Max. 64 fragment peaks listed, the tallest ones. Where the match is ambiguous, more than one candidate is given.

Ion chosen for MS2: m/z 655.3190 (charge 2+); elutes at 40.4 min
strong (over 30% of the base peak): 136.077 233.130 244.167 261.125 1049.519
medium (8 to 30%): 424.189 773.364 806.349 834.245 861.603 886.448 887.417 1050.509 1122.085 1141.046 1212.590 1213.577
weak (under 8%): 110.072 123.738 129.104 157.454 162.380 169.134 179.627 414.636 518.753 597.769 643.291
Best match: PYYLNDYHPK
Chance of being right: 99%
Molecular formula: C63H84N14O17
Precursor error: +7.3 ppm
Intensity explained: 67%
Cleavages seen: 5 of 9
Source protein: Tigger transposable element-derived protein 4 (TIGD4, Q8IY51)
Identified fragments: 244.167 y2, 773.364 y6, 886.448 y7, 1049.519 y8, 1212.590 y9, 261.125 b2, 424.189 b3, 129.104 y1-H2O, 233.130 a2, 110.072 Imm-H, 136.077 Imm-Y

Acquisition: The sample under study is from Homo sapiens. Which fragmentation method? HCD.